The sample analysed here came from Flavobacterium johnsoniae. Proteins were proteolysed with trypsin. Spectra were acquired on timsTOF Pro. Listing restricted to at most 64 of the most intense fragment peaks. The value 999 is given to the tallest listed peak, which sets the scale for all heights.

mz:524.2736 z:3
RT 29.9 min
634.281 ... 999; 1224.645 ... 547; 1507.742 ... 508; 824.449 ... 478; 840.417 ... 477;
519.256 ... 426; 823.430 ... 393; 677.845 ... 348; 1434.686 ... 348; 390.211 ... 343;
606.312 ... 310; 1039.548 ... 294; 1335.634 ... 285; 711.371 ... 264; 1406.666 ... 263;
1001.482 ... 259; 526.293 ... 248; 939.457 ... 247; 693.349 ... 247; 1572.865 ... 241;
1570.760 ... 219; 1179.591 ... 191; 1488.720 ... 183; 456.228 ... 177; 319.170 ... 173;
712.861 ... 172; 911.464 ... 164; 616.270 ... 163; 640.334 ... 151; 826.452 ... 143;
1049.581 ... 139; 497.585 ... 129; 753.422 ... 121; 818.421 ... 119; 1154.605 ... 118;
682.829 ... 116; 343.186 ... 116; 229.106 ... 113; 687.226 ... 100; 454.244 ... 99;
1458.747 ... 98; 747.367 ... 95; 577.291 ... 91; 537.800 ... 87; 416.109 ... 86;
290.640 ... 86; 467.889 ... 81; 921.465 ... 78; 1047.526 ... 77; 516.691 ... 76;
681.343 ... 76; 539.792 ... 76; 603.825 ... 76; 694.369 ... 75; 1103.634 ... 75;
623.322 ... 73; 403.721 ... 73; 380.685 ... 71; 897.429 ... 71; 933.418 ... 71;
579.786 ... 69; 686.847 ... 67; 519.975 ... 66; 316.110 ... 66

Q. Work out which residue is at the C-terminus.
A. Arginine, R.

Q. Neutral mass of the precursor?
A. Mass (neutral) 1569.799 Da, computed as (m/z − 1.00728) × 3.

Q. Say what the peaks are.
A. 319.170 y3+; 390.211 y4+; 519.256 y5+; 634.281 y6+; 747.367 y7+; 933.418 y9+; 623.322 y12++; 753.422 b7+; 824.449 b8+; 616.270 y6-H2O+; 403.721 b8-H2O++; 640.334 internal PDKAID

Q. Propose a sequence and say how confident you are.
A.
- LPDKAIDALDEAGSR	0.99

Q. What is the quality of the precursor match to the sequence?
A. Theoretical m/z 524.2739; mass error -0.6 ppm.

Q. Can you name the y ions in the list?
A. y3, y4, y5, y6, y7, y9 and y12.

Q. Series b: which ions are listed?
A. b7 and b8.

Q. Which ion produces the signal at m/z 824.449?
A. What appears at m/z 824.449 is b8+, namely the first 8 residues (LPDKAIDA), charge 1+.